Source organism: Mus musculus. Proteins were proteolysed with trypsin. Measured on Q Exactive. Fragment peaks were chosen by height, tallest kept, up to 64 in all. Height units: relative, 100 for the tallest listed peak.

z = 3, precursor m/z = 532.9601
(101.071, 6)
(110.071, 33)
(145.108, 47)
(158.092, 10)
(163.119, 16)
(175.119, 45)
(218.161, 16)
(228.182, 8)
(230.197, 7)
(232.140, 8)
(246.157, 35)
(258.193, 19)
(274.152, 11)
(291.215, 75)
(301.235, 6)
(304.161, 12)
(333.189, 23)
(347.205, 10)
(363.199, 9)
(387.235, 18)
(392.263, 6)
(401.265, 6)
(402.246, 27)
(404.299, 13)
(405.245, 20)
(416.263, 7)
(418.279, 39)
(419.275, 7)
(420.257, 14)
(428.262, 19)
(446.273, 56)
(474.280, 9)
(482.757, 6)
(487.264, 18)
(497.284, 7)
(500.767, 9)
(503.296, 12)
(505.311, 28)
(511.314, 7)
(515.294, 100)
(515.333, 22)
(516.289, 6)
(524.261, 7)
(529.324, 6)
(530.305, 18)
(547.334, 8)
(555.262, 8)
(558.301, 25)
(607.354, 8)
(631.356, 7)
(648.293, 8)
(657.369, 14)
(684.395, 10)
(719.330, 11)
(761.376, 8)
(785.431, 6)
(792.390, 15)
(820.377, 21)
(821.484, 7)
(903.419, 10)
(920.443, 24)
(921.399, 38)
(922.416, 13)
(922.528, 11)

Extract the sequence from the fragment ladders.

Precursor m/z 532.9601, charge 3+, neutral mass 1595.858 Da.

y fragments, read from the C-terminus, starting with one water and one proton (19.018):
y1 291.215: +272.197 = K(+144.10)
y2 419.275: +128.060 = Q
y3 547.334: +128.059 = Q
y4 684.395: +137.061 = H
Step from the last y ion to MH+: 912.47 = an open gap

The b ladder begins at 1.007 (a proton) and is read from the N-terminus:
b? 487.264: +486.257 = an open gap
b? 558.301: +71.037 = A
b? 657.369: +99.068 = V
b? 785.431: +128.062 = Q

Given the precursor mass, the b ion at 785.431 and the y ion at 684.395 break bonds that are 128.05 apart: Q

Result: [gap 486.257]AVQQHQQK(itraq4), incomplete where a mass is shown.

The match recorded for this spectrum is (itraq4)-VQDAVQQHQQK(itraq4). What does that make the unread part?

(itraq4)-VQD weighs 486.256, for the gap of 486.257.
Peptide mass: 1595.862 Da (calculated).

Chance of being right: 0.99
Peak annotations: y1 291.215, tag ion 145.108, immonium H 110.071, y2-NH3 402.246, b4 558.301, y3-NH3 530.305, b3 487.264, b5 657.369, y4 684.395, y3 547.334, y2 419.275, immonium Q 101.071, b6 785.431, y2-H2O 401.265, y3-H2O 529.324